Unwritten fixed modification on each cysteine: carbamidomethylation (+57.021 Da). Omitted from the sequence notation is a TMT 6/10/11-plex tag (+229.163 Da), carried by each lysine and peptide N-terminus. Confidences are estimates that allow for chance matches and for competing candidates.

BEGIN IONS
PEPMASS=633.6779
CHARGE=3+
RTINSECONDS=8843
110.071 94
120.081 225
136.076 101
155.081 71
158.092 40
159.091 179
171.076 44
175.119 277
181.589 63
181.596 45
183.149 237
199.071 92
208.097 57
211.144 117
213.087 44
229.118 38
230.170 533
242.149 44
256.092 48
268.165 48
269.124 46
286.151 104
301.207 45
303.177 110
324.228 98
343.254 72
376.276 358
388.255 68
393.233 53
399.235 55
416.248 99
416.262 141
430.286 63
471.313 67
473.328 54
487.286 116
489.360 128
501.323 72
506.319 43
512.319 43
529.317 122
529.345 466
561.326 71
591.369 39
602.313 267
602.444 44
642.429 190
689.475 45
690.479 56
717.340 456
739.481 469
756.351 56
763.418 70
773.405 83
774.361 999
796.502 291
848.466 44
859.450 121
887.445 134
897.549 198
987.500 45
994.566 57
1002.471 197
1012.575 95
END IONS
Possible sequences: {"WADDGLDTGPILLQR": 0.99}
Modifications: only the fixed ones; Chemical formula: C82[13C]4H136N21[15N]O26; Matched intensity: 73%; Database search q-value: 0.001; Precursor neutral mass: 1898.012 Da
Peak annotations: {"internal GP": 155.081, "y1-NH3": 158.092, "Imm-W": 159.091, "y1": 175.119, "internal PI-CO": 183.149, "internal PI": 211.144, "internal LD": 229.118, "tag ion": 230.170, "internal LQ": 242.149, "internal GPI": 268.165, "y2-NH3": 286.151, "y2": 303.177, "internal PIL": 324.228, "a1": 388.255, "y3-NH3": 399.235, "b1": 416.248, "y3": 416.262, "b2": 487.286, "y4-NH3": 512.319, "y4": 529.345, "b3": 602.313, "y5": 642.429, "b4": 717.340, "y6": 739.481, "b5-H2O": 756.351, "b5": 774.361, "y7": 796.502, "a6": 859.450, "b6": 887.445, "y8": 897.549, "y9-H2O": 994.566, "b7": 1002.471, "y9": 1012.575}

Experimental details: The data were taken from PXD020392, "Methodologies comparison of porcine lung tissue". Origin (species): Sus scrofa domesticus. Sample details: material: lung tissue; tmt mix: control and hydrogen sulfide inhalation lung samples; fraction: fraction 4. Enzyme: trypsin. Fragmentation by HCD; spectra measured on Orbitrap Fusion Lumos.